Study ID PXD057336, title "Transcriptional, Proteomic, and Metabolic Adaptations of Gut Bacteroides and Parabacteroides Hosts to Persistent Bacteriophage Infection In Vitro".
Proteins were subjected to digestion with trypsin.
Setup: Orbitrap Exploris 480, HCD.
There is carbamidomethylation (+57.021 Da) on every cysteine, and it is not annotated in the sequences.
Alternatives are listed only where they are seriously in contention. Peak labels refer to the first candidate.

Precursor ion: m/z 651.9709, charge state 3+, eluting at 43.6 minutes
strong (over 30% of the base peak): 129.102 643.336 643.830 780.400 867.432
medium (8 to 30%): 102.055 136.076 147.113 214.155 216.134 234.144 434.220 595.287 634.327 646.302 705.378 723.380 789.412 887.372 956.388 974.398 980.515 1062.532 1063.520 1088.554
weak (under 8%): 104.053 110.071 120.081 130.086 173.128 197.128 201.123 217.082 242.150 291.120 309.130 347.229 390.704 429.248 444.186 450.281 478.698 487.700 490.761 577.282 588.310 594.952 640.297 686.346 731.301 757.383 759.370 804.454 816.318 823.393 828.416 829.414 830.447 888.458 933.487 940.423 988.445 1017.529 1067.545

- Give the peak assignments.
  * 102.055 = E immonium
* 110.071 = H immonium
* 120.081 = F immonium
* 129.102 = y1-H2O
* 130.086 = y1-NH3
* 136.076 = Y immonium
* 147.113 = y1
* 173.128 = internal SL-CO
* 201.123 = internal SL
* 217.082 = internal TD
* 291.120 = b3-H2O
* 309.130 = b3
* 390.704 = y7 2+
* 434.220 = y8 2+
* 444.186 = b8 2+
* 450.281 = y3
* 478.698 = b9-H2O 2+
* 487.700 = b9 2+
* 490.761 = y9 2+
* 594.952 = y16 3+
* 595.287 = y16 3+ iso1
* 646.302 = p-NH3 3+
* 723.380 = y6
* 759.370 = y14 2+
* 780.400 = y7
* 823.393 = y15 2+
* 867.432 = y8
* 887.372 = b8
* 940.423 = y17-NH3 2+
* 956.388 = b9-H2O
* 974.398 = b9
* 980.515 = y9
* 1067.545 = y10

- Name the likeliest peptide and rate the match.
  GNHQSYEASLSGGTDRFK
Confidence: very strong
Likely also present: QLEEVKDDLSK (2+), giving y2 234.144, b2 242.150, y3 347.229, y5 577.282, y6 705.378, y8 933.487, y9 1062.532